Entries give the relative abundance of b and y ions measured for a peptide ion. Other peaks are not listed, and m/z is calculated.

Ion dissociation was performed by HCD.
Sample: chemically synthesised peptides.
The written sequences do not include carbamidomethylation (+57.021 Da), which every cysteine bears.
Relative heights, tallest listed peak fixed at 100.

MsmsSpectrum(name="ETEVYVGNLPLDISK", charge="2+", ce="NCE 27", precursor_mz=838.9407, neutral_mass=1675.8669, Mz=[147.11, 231.10, 234.14, 347.23, 360.14, 459.21, 462.26, 575.34, 609.84, 622.27, 659.37, 672.39, 721.34, 778.36, 785.48, 892.40, 899.52, 956.54, 1005.49, 1055.61, 1218.67, 1317.74, 1330.65, 1443.74, 1446.78], int=[3, 7, 16, 6, 36, 22, 7, 1, 2, 17, 1, 52, 7, 2, 11, 2, 12, 100, 7, 57, 65, 11, 1, 1, 3], label=["y1", "b2", "y2", "y3", "b3", "b4", "y4", "y5", "y11^2+", "b5", "y12^2+", "y6", "b6", "b7", "y7", "b8", "y8", "y9", "b9", "y10", "y11", "y12", "b12", "b13", "y13"])

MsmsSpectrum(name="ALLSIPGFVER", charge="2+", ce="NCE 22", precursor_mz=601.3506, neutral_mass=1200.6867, Mz=[175.12, 185.13, 298.21, 385.24, 498.33, 509.29, 704.37, 817.46, 904.49, 1017.57], int=[3, 14, 11, 11, 19, 11, 100, 7, 16, 7], label=["y1", "b2", "b3", "b4", "b5", "y9^2+", "y6", "y7", "y8", "y9"])

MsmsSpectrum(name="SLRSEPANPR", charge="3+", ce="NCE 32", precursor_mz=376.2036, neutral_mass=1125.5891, Mz=[136.59, 175.12, 179.12, 193.61, 201.12, 222.63, 272.17, 277.66, 287.15, 335.68, 357.22, 371.20, 386.21, 444.26, 457.25, 463.74, 520.29, 554.30, 573.30, 670.35, 683.35, 741.39, 770.38, 855.43], int=[5, 51, 2, 1, 8, 2, 86, 21, 6, 17, 19, 2, 74, 14, 65, 16, 6, 50, 100, 2, 1, 10, 2, 1], label=["y2^2+", "y1", "b3^2+", "y3^2+", "b2", "b4^2+", "y2", "y5^2+", "b5^2+", "b6^2+", "b3", "b7^2+", "y3", "b4", "y4", "y8^2+", "y9^2+", "y5", "b5", "b6", "y6", "b7", "y7", "b8"])

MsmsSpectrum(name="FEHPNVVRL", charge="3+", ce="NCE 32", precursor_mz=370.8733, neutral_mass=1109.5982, Mz=[132.10, 194.14, 207.59, 277.12, 288.20, 313.14, 349.22, 387.27, 414.18, 417.75, 482.27, 486.34, 511.23, 600.38, 625.27, 697.44, 724.34], int=[1, 1, 2, 1, 11, 1, 10, 29, 19, 5, 2, 19, 1, 32, 4, 100, 1], label=["y1", "y3^2+", "b3^2+", "b2", "y2", "b5^2+", "y6^2+", "y3", "b3", "y7^2+", "y8^2+", "y4", "b4", "y5", "b5", "y6", "b6"])

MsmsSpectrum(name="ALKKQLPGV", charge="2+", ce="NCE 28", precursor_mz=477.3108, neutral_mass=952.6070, Mz=[118.09, 175.11, 185.13, 272.16, 313.22, 341.73, 385.24, 385.25, 390.26, 418.77, 441.32, 441.79, 513.30, 569.38, 641.40, 682.46, 769.49, 779.51, 836.54, 882.58], int=[3, 2, 14, 100, 2, 1, 53, 53, 9, 9, 4, 22, 1, 10, 22, 54, 39, 1, 3, 1], label=["y1", "y2", "b2", "y3", "b3", "b6^2+", "y4", "y7^2+", "b7^2+", "b8^2+", "b4", "y8^2+", "y5", "b5", "y6", "b6", "y7", "b7", "b8", "y8"])

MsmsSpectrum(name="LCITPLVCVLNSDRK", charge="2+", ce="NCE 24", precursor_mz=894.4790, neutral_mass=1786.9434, Mz=[147.11, 274.12, 303.21, 387.21, 488.25, 619.32, 650.86, 698.39, 701.38, 732.40, 757.92, 797.46, 831.47, 837.94, 991.50, 1056.56, 1090.57, 1283.69, 1300.70, 1401.75, 1514.84], int=[3, 53, 17, 34, 46, 8, 52, 4, 38, 11, 29, 13, 4, 19, 28, 3, 15, 4, 100, 18, 10], label=["y1", "b2", "y2", "b3", "b4", "y5", "y11^2+", "b6", "y12^2+", "y6", "y13^2+", "b7", "y7", "y14^2+", "y8", "b9", "y9", "b11", "y11", "y12", "y13"])

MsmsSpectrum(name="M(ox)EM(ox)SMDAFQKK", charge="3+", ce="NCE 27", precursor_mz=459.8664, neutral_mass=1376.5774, Mz=[147.11, 275.21, 275.67, 277.09, 311.19, 368.70, 403.27, 424.12, 434.22, 477.74, 511.15, 550.33, 551.26, 615.78, 621.37, 736.40, 757.22], int=[79, 17, 22, 16, 100, 21, 35, 16, 22, 43, 35, 64, 67, 34, 49, 64, 24], label=["y1", "y2", "y4^2+", "b2", "y5^2+", "y6^2+", "y3", "b3", "y7^2+", "y8^2+", "b4", "y4", "y9^2+", "y10^2+", "y5", "y6", "b6"])

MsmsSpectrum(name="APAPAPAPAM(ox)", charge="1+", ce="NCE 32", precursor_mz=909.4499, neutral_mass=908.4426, Mz=[166.05, 169.10, 237.09, 240.13, 334.14, 337.19, 405.18, 408.22, 502.23, 505.28, 573.27, 576.31, 670.32, 673.37, 741.36, 744.40, 838.41], int=[8, 24, 5, 17, 100, 59, 8, 37, 77, 14, 5, 34, 32, 2, 5, 6, 4], label=["y1", "b2", "y2", "b3", "y3", "b4", "y4", "b5", "y5", "b6", "y6", "b7", "y7", "b8", "y8", "b9", "y9"])

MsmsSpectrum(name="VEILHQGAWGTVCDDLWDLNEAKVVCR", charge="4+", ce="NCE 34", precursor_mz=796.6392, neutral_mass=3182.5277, Mz=[175.12, 229.12, 331.19, 335.15, 342.20, 366.71, 389.22, 424.73, 431.23, 434.22, 455.29, 488.26, 517.77, 533.29, 544.80, 546.29, 592.35, 596.81, 602.31, 631.63, 661.38, 695.35, 732.42, 751.89, 777.43, 809.41, 848.46, 861.46, 866.92, 946.94, 975.50, 996.47, 1034.54, 1046.99, 1075.50, 1088.59, 1091.56, 1192.61, 1203.61, 1291.68, 1389.69, 1502.78, 1732.83], int=[33, 100, 3, 44, 29, 5, 2, 2, 4, 72, 7, 21, 11, 81, 45, 18, 31, 8, 45, 4, 47, 80, 62, 34, 28, 34, 86, 43, 42, 75, 73, 16, 25, 4, 15, 53, 25, 11, 78, 4, 44, 7, 3], label=["y1", "b2", "y5^2+", "y2", "b3", "y6^2+", "b7^2+", "b8^2+", "y7^2+", "y3", "b4", "y8^2+", "b9^2+", "y4", "y9^2+", "b10^2+", "b5", "b11^2+", "y10^2+", "y15^3+", "y5", "y11^2+", "y6", "y12^2+", "b7", "y13^2+", "b8", "y7", "y14^2+", "y15^2+", "y8", "y16^2+", "b9", "y17^2+", "y18^2+", "y9", "b10", "b11", "y10", "b12", "y11", "y12", "y14"])

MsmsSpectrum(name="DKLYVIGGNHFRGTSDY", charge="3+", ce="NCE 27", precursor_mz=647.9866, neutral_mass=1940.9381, Mz=[182.08, 244.13, 297.11, 357.21, 491.72, 520.28, 549.29, 577.25, 605.77, 619.34, 662.31, 698.31, 711.84, 793.37, 845.38, 849.92, 880.94, 960.51, 982.44, 1153.50, 1210.52, 1323.61], int=[30, 35, 3, 27, 7, 11, 9, 5, 22, 7, 44, 5, 43, 100, 11, 91, 17, 3, 3, 3, 9, 3], label=["y1", "b2", "y2", "b3", "y8^2+", "b4", "b10^2+", "y10^2+", "y11^2+", "b5", "y12^2+", "y6", "y13^2+", "y14^2+", "y7", "y15^2+", "b16^2+", "b9", "y8", "y10", "y11", "y12"])

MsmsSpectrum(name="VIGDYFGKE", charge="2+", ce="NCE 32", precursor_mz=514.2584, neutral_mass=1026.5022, Mz=[148.06, 213.16, 270.18, 276.16, 322.16, 333.18, 385.21, 464.72, 480.25, 548.27, 643.31, 758.34, 815.36, 928.44], int=[2, 24, 2, 15, 1, 30, 2, 2, 18, 1, 19, 5, 100, 19], label=["y1", "b2", "b3", "y2", "y5^2+", "y3", "b4", "y8^2+", "y4", "b5", "y5", "y6", "y7", "y8"])

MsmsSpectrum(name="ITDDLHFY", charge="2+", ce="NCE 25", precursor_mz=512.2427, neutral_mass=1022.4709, Mz=[182.08, 215.14, 329.15, 330.17, 348.17, 405.18, 421.71, 445.19, 455.70, 466.21, 558.28, 579.29, 694.32, 695.34, 809.35, 842.40, 910.39], int=[7, 88, 10, 3, 4, 1, 5, 5, 11, 19, 1, 15, 11, 8, 90, 2, 100], label=["y1", "b2", "y2", "b3", "b6^2+", "y6^2+", "b7^2+", "b4", "y7^2+", "y3", "b5", "y4", "y5", "b6", "y6", "b7", "y7"])

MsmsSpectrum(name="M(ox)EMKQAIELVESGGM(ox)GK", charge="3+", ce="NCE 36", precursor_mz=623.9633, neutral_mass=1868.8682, Mz=[147.11, 204.13, 277.09, 351.17, 368.16, 408.13, 408.19, 424.70, 465.21, 489.23, 536.22, 545.77, 552.24, 664.28, 681.29, 735.32, 780.36, 848.40, 893.44, 977.44, 1090.53], int=[22, 24, 22, 16, 27, 26, 18, 12, 47, 39, 4, 7, 93, 29, 100, 72, 51, 28, 21, 77, 21], label=["y1", "y2", "b2", "y3", "b6^2+", "b3", "y4", "b7^2+", "y5", "b8^2+", "b4", "b9^2+", "y6", "b5", "y7", "b6", "y8", "b7", "y9", "b8", "b9"])

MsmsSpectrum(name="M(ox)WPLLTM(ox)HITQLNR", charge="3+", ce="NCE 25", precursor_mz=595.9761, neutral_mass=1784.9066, Mz=[175.12, 334.12, 431.17, 514.77, 565.29, 621.83, 631.35, 678.38, 726.90, 819.94, 881.50], int=[2, 16, 1, 1, 4, 8, 7, 5, 100, 1, 1], label=["y1", "b2", "b3", "y8^2+", "y9^2+", "y10^2+", "y5", "y11^2+", "y12^2+", "y13^2+", "y7"])